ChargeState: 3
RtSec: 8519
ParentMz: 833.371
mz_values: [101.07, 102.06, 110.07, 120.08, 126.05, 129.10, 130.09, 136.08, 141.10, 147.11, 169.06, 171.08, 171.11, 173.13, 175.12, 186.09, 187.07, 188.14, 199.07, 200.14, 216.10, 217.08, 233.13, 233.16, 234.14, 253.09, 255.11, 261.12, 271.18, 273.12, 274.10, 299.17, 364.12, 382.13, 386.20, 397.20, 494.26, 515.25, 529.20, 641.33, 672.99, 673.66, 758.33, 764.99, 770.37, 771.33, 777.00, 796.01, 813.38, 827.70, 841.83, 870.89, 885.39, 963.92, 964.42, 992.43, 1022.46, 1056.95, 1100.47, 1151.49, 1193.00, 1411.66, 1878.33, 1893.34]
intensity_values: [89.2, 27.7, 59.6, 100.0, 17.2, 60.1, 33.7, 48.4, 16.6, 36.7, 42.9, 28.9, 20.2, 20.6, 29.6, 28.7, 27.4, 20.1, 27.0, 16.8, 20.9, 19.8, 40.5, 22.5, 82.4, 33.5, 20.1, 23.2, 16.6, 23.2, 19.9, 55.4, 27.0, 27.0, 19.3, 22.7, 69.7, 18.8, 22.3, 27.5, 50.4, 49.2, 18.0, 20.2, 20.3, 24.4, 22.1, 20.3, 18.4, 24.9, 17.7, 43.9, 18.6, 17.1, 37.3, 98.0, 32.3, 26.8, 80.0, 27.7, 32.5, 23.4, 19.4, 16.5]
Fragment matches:
| m/z | ion |
|---|---|
| 101.07 | Imm-Q |
| 102.06 | Imm-E |
| 110.07 | Imm-H |
| 120.08 | Imm-F |
| 129.10 | y1-H2O |
| 130.09 | y1-NH3 |
| 136.08 | Imm-Y |
| 147.11 | y1 |
| 169.06 | internal EG-H2O |
| 171.11 | b2 |
| 186.09 | internal GQ |
| 187.07 | internal EG |
| 199.07 | internal SE-H2O |
| 216.10 | internal QS |
| 217.08 | internal SE |
| 233.13 | internal PY-CO |
| 234.14 | y2 |
| 253.09 | internal HD |
| 255.11 | internal GQS-H2O |
| 261.12 | internal PY |
| 271.18 | a3 |
| 273.12 | internal GQS |
| 274.10 | internal SEG |
| 299.17 | b3 |
| 364.12 | internal EHD-H2O |
| 382.13 | internal EHD |
| 386.20 | b4 |
| 397.20 | y3 |
| 494.26 | y4 |
| 515.25 | b5 |
| 529.20 | internal HDEF |
| 641.33 | y5 |
| 758.33 | b8 |
| 770.37 | y6 |
| 813.38 | y13^2+ |
| 827.70 | parent-NH3^3+ |
| 870.89 | y14^2+ |
| 885.39 | y7 |
| 963.92 | y16^2+ |
| 964.42 | y16^2+ isotope |
| 992.43 | y17^2+ |
| 1022.46 | y8 |
| 1056.95 | y18^2+ |
| 1100.47 | y19^2+ |
| 1151.49 | y9 |
| 1193.00 | y21^2+ |
| 1411.66 | y11 |
Candidate sequences:
- IGQSEGGEN(deam)DVFIEHDEFPYSK - confident, 98%
Mods: deamidation on N9
Elemental formula: C110H156N26O41
Calculated mass: 2497.0921 Da
Share of listed intensity explained: 81%
Backbone bonds with an ion: 18 of 21
Protein's organism: Brugia malayi
Precursor neutral mass: 2497.091 Da

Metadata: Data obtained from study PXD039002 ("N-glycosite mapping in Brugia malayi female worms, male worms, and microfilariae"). Origin (species): Brugia malayi. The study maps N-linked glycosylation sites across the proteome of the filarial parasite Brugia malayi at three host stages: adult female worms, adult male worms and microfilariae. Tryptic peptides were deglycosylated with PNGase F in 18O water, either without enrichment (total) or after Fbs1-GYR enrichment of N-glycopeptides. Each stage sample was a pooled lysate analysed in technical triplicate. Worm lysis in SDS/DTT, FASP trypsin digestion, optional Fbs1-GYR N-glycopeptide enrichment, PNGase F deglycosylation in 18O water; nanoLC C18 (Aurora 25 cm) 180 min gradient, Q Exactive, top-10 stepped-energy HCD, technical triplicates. Sample conditions: material: whole worms; time: adult male; treatment: PNGase F deglycosylation in 18O water; extract: total tryptic peptides (no enrichment). The enzyme used for digestion was trypsin. What were the spectra measured on? Q Exactive.